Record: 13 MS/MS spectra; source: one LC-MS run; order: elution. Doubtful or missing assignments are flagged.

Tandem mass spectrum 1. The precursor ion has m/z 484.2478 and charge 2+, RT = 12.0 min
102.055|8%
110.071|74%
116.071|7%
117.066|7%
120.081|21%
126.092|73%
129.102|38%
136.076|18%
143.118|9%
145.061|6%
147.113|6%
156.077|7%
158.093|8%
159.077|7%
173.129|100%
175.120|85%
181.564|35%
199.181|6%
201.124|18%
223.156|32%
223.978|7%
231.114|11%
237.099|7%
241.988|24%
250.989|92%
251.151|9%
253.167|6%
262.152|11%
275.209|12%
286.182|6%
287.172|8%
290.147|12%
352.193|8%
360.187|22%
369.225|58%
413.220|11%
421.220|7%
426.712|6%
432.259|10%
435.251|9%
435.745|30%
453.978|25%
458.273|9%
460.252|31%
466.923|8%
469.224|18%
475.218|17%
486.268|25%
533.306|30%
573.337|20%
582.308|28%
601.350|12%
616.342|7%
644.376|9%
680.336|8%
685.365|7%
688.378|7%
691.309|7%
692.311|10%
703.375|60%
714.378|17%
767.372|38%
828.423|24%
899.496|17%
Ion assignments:
175.12,y1+
262.15,y2+
432.26,y3+
533.31,y4+
680.34,y5+
767.37,y6+
201.12,b2+
158.09,y1-NH3+
616.34,y5-CH4SO+
703.38,y6-CH4SO+
173.13,a2+
126.09,imm(K(ac)-NH3)
143.12,imm(K(ac))
Candidate sequences:
- SLSM(ox)TK(ac)SR, 85%
Chemical formula: C38H70N12O15S
Cleavages seen: 6 of 7
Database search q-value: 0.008
From protein: Adenylate cyclase (CYR1, P08678)

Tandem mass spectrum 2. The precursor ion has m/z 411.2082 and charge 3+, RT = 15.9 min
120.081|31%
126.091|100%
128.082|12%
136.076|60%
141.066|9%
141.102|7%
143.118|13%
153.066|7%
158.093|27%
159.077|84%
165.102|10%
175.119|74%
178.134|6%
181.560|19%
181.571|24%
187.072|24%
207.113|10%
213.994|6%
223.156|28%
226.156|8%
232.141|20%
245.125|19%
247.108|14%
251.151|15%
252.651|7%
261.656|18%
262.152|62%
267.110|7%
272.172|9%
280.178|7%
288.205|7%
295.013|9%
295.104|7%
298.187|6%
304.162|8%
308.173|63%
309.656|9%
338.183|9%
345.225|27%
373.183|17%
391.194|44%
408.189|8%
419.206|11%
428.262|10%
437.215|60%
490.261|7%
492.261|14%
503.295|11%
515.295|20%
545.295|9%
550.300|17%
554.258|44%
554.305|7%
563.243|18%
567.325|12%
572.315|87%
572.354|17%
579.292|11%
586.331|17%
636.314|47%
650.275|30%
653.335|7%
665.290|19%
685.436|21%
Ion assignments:
175.12,y1+
262.15,y2+
391.19,y3+
554.26,y4+
308.17,b2+
437.22,b3+
550.30,b4+
158.09,y1-NH3+
245.13,y2-NH3+
373.18,y3-H2O+
665.29,y5-NH3+
419.21,b3-H2O+
143.12,a1+
280.18,a2+
126.09,imm(K(ac)-NH3)
136.08,imm(Y)
Candidate sequences:
- K(ac)HELQYESR, 98%
Chemical formula: C53H82N16O18
Cleavages seen: 7 of 8
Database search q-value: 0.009
From protein: Nucleus export protein BRL1 (BRL1, P38770)
Apparently also in the isolation window: DAGSM(ox)LGR, charge 2, m/z 411.69; its peaks: b2+ 187.07, y2+ 232.14, y3+ 345.23, y4+ 492.26, y5+ 579.29, y6+ 636.31

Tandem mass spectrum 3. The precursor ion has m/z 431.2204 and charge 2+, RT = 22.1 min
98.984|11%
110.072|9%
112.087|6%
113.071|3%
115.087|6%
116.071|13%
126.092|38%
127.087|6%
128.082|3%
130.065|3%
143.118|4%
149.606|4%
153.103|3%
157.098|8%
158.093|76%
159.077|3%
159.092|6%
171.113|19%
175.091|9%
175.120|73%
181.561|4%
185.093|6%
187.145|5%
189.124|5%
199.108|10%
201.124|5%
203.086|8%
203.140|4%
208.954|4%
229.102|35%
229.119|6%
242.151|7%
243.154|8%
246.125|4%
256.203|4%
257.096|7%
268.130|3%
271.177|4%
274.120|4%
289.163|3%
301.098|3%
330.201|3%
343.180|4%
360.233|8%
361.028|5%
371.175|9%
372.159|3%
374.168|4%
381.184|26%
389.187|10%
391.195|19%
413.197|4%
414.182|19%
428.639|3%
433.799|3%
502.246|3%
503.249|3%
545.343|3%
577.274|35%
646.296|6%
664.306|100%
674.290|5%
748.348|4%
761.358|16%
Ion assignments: none made
Candidate sequences: unidentified

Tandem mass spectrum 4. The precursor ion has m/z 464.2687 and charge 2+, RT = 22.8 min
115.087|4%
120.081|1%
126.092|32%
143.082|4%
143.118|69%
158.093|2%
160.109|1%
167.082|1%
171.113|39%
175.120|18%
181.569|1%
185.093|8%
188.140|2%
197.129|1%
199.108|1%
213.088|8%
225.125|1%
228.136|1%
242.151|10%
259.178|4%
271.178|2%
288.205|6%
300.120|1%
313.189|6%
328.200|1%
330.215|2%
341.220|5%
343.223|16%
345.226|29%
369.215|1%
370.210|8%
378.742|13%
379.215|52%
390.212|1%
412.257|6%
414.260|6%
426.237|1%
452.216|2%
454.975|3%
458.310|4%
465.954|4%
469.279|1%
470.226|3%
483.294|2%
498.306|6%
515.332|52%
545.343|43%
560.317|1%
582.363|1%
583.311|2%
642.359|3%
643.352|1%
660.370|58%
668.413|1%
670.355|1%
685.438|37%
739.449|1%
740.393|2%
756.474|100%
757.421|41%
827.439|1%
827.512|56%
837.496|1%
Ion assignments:
175.12,y1+
288.21,y2+
458.31,y3+
545.34,y4+
660.37,y5+
757.42,y6+
379.22,y6++
171.11,b2+
470.23,b5+
158.09,y1-NH3+
271.18,y2-NH3+
642.36,y5-H2O+
740.39,y6-NH3+
370.21,y6-H2O++
452.22,b5-H2O+
143.12,a2+
185.09,internal-PD-CO
197.13,internal-VP
213.09,internal-PD
300.12,internal-PDS
583.31,internal-PDSK(ac)I
126.09,imm(K(ac)-NH3)
Candidate sequences:
- AVPDSK(ac)IR, 98%
Chemical formula: C40H70N12O13
Cleavages seen: 6 of 7
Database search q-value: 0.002
From protein: Large ribosomal subunit protein uL16 (RPL10, P41805)

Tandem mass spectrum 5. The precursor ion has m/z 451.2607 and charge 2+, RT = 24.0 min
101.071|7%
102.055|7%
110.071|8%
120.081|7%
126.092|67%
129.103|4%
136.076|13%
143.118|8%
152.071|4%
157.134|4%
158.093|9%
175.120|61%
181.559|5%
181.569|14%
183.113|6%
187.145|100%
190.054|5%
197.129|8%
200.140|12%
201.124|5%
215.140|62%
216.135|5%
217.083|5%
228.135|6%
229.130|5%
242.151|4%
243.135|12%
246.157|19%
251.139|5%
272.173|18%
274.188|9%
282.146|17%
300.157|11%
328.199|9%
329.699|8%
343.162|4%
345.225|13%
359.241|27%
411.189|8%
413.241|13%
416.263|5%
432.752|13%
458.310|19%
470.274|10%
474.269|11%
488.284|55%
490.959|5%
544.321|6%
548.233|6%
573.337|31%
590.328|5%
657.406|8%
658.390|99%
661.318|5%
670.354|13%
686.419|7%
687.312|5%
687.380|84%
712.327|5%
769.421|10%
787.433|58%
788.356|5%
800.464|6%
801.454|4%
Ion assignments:
175.12,y1+
345.23,y2+
458.31,y3+
573.34,y4+
687.38,y5+
800.46,y6+
215.14,b2+
158.09,y1-NH3+
328.20,y2-NH3+
670.35,y5-NH3+
197.13,b2-H2O+
187.15,a2+
343.16,internal-LND
126.09,imm(K(ac)-NH3)
143.12,imm(K(ac))
Candidate sequences:
- TLNDIK(ac)R, 95%
Chemical formula: C38H68N12O13
Cleavages seen: 6 of 6
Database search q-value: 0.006
From protein: Rho-GTPase-activating protein LRG1 (LRG1, P35688)

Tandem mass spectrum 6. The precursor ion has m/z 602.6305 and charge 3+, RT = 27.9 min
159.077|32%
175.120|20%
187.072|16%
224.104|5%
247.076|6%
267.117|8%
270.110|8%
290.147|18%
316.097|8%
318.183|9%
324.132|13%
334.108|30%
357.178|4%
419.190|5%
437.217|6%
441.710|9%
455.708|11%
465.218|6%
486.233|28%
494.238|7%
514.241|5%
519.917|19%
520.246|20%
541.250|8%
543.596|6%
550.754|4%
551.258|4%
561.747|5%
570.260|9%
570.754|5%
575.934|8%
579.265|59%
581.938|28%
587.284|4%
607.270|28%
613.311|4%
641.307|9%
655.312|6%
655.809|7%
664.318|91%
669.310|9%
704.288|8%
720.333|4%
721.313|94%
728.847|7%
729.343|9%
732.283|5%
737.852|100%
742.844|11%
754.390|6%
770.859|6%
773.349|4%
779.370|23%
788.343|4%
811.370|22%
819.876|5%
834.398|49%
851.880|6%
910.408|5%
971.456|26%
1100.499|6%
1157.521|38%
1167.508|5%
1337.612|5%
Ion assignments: none made
Candidate sequences: unknown

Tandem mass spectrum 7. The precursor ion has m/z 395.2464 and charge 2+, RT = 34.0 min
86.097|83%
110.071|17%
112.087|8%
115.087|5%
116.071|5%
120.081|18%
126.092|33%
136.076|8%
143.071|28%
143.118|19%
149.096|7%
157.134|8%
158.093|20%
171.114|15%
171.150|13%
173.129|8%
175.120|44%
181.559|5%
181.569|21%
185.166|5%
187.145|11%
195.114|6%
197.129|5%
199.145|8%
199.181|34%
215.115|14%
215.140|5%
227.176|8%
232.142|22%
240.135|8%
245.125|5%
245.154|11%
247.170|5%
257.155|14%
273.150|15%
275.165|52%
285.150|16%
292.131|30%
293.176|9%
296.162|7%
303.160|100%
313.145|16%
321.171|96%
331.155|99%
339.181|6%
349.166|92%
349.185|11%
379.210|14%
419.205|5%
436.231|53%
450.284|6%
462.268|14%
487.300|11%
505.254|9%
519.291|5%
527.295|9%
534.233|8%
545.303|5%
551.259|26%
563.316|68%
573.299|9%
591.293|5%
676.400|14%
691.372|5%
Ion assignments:
175.12,y1+
349.19,y3+
462.27,y4+
563.32,y5+
676.40,y6+
227.18,b2+
158.09,y1-NH3+
245.13,y2-NH3+
545.30,y5-H2O+
199.18,a2+
86.10,imm(L/I)
112.09,imm(R-NH3)
Candidate sequences:
- LLTLSSR, 85%
Chemical formula: C34H64N10O11
Cleavages seen: 5 of 6
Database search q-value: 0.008
From protein: General negative regulator of transcription subunit 1 (CDC39, P25655)

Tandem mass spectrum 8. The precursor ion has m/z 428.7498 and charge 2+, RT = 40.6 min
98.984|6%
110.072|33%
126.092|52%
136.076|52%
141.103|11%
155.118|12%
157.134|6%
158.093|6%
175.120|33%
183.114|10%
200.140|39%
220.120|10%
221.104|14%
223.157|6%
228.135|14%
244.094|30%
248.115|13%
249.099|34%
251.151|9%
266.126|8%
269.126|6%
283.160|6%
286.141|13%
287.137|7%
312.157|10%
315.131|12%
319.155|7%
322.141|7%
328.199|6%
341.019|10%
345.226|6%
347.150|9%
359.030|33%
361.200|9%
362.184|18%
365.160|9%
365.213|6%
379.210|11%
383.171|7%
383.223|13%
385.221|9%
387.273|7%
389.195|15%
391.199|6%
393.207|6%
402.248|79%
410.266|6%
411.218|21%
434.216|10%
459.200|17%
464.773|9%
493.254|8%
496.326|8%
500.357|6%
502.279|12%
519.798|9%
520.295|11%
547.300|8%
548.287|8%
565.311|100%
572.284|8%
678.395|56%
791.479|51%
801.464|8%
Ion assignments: none made
Candidate sequences: unidentified

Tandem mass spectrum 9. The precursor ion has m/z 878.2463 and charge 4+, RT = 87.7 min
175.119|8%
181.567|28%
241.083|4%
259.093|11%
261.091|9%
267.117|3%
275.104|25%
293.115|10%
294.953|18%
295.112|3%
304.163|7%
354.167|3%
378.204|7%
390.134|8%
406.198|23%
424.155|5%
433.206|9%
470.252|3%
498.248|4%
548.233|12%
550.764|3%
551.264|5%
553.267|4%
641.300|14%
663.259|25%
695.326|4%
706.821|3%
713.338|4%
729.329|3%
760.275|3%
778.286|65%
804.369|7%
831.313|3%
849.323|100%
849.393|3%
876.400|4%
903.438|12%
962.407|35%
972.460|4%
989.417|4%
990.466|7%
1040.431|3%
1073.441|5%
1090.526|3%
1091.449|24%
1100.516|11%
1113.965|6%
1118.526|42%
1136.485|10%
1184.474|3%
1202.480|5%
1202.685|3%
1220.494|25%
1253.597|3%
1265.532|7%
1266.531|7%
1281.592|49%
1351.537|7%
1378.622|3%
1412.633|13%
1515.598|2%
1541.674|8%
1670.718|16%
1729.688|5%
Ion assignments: none made
Candidate sequences: not identified

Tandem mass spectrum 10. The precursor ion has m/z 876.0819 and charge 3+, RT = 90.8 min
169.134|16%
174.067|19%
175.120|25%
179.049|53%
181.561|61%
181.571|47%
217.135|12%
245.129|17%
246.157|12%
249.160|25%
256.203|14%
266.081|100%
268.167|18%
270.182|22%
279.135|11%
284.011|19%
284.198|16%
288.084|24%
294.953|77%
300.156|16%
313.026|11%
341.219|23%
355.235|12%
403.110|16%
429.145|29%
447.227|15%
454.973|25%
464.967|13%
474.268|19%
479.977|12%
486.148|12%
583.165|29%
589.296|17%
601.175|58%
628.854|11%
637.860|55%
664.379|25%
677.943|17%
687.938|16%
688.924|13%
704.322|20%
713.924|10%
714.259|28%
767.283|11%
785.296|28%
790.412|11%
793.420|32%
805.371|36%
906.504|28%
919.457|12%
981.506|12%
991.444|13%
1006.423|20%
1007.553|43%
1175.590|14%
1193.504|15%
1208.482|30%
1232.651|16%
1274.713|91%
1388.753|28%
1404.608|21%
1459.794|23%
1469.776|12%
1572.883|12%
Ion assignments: none made
Candidate sequences: no confident match

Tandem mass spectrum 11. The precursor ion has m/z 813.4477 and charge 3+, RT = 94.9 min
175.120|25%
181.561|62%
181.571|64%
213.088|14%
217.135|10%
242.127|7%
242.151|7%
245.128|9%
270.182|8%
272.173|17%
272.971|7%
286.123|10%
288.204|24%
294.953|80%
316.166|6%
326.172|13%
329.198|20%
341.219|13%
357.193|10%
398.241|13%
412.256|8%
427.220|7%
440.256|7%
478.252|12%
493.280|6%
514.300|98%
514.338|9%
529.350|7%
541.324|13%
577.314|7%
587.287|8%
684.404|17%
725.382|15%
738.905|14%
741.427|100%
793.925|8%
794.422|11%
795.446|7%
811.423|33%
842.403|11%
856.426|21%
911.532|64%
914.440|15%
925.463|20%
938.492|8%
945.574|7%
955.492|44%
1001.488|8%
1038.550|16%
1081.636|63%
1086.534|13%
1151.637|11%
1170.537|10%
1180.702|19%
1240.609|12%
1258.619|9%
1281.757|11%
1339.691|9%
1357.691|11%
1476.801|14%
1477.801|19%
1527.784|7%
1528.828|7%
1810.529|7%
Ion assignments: none made
Candidate sequences: no reliable match

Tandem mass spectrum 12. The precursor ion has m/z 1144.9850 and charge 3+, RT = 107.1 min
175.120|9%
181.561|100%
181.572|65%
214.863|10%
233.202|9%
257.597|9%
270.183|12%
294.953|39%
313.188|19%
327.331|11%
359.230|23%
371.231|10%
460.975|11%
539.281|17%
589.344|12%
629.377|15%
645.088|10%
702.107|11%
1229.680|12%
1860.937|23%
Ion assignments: none made
Candidate sequences: no reliable match

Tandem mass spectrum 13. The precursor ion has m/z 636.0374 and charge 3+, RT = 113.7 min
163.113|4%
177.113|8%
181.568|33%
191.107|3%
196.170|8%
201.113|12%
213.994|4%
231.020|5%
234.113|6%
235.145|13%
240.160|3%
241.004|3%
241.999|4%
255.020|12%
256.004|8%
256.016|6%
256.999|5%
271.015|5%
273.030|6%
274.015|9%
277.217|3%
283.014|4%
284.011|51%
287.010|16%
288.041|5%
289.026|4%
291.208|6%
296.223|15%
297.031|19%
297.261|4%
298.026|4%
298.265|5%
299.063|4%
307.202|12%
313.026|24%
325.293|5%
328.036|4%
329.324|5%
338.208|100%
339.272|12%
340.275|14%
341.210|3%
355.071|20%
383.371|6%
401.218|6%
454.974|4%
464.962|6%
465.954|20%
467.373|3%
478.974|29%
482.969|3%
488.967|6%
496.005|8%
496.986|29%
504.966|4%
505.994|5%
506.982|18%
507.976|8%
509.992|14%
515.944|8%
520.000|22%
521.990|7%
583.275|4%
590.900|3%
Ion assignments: none made
Candidate sequences: none found

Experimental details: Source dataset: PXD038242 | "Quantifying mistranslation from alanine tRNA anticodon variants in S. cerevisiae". Biological source: Saccharomyces cerevisiae. Sample conditions: material: cells; medium: medium lacking leucine and uracil. The protease here was trypsin. The peptide ions were fragmented by HCD; the mass spectrometer was Orbitrap Eclipse.